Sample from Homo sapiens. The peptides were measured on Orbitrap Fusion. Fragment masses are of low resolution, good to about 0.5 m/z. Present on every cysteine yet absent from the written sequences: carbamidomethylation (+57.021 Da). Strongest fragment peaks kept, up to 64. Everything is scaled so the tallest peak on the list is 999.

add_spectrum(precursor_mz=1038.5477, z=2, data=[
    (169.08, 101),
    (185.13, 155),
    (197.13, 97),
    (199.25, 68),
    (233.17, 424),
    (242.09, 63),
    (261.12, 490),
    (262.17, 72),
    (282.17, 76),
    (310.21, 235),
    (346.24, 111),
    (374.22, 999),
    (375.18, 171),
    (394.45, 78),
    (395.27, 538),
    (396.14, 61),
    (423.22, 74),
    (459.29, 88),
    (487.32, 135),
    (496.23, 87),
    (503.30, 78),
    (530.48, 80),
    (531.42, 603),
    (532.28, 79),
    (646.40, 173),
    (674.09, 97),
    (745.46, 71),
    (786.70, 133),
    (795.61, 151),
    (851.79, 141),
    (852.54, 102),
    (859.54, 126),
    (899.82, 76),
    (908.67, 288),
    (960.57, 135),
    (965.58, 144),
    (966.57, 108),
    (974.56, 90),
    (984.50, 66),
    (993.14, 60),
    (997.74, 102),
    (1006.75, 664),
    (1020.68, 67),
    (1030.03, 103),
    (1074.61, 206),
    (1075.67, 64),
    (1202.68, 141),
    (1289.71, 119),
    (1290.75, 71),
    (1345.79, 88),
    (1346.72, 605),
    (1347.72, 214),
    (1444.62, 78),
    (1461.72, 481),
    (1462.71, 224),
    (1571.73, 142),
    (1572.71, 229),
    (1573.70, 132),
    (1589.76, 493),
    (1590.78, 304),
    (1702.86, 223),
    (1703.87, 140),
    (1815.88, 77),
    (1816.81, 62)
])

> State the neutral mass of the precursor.
2075.081 Da, calculated as (m/z − 1.00728) × 2.

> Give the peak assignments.
185.13,y1 +R(+10.01)
395.27,y3 +PL
531.42,y4 +K(+8.01)
646.40,y5 +D
745.46,y6 +V
859.54,y7 +N
960.57,y8 +T
1074.61,y9 +N
1202.68,y10 +Q
1289.71,y11 +S
1346.72,y12 +G
674.09,y12^2+
1461.72,y13 +D
1589.76,y14 +Q
795.61,y14^2+
1702.86,y15 +I
1815.88,y16 +L
908.67,y16^2+
261.12,b2 +M(+15.99)I
374.22,b3 +L
487.32,b4 +I
1444.62,y13-NH3
1571.73,y14-H2O
1572.71,y14-NH3
984.50,b9-H2O
233.17,a2
346.24,a3
459.29,a4
375.18,b3 13C
396.14,y3 13C
532.28,y4 13C
1075.67,y9 13C
1290.75,y11 13C
1347.72,y12 13C
1462.71,y13 13C
1573.70,y14-NH3 13C
1590.78,y14 13C
1703.87,y15 13C
1816.81,y16 13C

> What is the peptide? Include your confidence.
- M(+15.99)ILIQDGSQNTNVDK(+8.01)PLR(+10.01) (confidence 0.99)

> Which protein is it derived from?
Far upstream element-binding protein 2 (KHSRP, Q92945), residues 267 to 284.

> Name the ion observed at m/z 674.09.
The signal at m/z 674.09 is annotated y12^2+: the last 12 residues (GSQNTNVDKPLR), charge 2+.

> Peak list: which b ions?
b2, b3 and b4.

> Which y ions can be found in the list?
y1, y3, y4, y5, y6, y7, y8, y9, y10, y11, y12, y13, y14, y15 and y16.